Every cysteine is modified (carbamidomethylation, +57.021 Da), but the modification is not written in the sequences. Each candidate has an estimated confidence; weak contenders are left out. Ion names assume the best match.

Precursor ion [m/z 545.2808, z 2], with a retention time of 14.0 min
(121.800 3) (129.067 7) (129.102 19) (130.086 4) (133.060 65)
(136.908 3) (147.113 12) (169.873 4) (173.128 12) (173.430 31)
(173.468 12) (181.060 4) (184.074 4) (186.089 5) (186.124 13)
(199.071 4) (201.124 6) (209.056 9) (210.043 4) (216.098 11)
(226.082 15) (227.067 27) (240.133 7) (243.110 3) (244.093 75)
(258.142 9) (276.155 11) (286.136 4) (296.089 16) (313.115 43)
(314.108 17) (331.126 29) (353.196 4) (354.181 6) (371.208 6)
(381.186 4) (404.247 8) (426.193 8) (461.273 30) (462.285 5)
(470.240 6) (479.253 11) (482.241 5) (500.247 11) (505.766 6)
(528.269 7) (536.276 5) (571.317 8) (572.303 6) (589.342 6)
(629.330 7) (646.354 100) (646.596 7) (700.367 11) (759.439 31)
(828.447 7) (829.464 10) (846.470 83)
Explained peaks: y1 147.113, y2 276.155, y3 404.247, y4 461.273, y6 646.354, y7 759.439, y8 846.470, b2 244.093, b3 331.126, y1-H2O 129.102, y1-NH3 130.086, y2-H2O 258.142, y5-H2O 571.317, y5-NH3 572.303, y6-NH3 629.330, y9-NH3++ 479.253, b2-H2O 226.082, b2-NH3 227.067, b3-H2O 313.115, a2 216.098, precursor-H2O++ 536.276, internal SI-CO 173.128, internal GQ 186.089, internal GK 186.124, internal SI 201.124, internal GQG 243.110
Sequence: DQSIGQGKEK
Posterior probability: 99%
Monoisotopic mass: 1088.5462 Da
Error: +0.8 ppm
Explained intensity: 66%
Backbone bonds with an ion: 7 of 9
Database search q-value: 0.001
From protein: Protein RecA (recA, Q8RFY0)
Protein positions: 309-318
Residues whose order the peaks leave open: D1-Q2, G5-Q6

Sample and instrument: Sampled organism(s): Fusobacterium nucleatum subsp. nucleatum ATCC 23726. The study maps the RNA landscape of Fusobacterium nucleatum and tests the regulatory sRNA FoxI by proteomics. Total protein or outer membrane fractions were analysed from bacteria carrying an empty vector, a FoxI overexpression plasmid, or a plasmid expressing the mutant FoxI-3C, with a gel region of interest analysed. Conditions of this sample: strain: ATCC 23726. The proteins were cleaved with trypsin. Instrument = Orbitrap Fusion; fragmentation = HCD.